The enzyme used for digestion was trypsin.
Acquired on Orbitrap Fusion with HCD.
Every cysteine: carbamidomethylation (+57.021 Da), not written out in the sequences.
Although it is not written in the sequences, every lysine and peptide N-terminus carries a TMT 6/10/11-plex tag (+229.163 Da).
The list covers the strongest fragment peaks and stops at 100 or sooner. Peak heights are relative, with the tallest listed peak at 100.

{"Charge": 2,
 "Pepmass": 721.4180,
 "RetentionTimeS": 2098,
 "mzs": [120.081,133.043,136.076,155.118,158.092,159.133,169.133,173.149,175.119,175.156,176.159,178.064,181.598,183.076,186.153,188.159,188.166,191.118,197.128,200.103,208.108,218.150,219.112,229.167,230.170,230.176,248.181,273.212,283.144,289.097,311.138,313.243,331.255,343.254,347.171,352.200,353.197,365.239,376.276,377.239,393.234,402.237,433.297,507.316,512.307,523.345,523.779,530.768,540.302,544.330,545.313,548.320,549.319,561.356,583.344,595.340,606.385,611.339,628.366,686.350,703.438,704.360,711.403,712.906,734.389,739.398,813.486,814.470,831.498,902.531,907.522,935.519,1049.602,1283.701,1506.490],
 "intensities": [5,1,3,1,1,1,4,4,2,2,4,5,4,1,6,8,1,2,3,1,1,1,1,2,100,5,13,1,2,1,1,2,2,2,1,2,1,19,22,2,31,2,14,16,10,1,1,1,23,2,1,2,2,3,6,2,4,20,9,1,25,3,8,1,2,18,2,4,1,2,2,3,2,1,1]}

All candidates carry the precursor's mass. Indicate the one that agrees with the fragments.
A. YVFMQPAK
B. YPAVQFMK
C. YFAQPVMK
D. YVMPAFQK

C fits best. Matching b and y ions: 4 for A, 5 for B, 12 for C and 3 for D.

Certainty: 0.99
Fragment matches:
m/z 120.081: imm. F
m/z 136.076: imm. Y
m/z 169.133: int PV-CO
m/z 191.118: int FA-CO
m/z 197.128: int PV
m/z 200.103: int AQ
m/z 219.112: int FA
m/z 230.170: tag ion
m/z 347.171: int FAQ
m/z 365.239: a1+
m/z 376.276: y1+
m/z 393.234: b1+
m/z 507.316: y2+
m/z 512.307: a2+
m/z 540.302: b2+
m/z 583.344: a3+
m/z 606.385: y3+
m/z 611.339: b3+
m/z 703.438: y4+
m/z 711.403: a4+
m/z 712.906: prec-NH3++
m/z 739.398: b4+
m/z 814.470: y5-NH3+
m/z 831.498: y5+
m/z 902.531: y6+
m/z 907.522: a6+
m/z 935.519: b6+
m/z 1049.602: y7+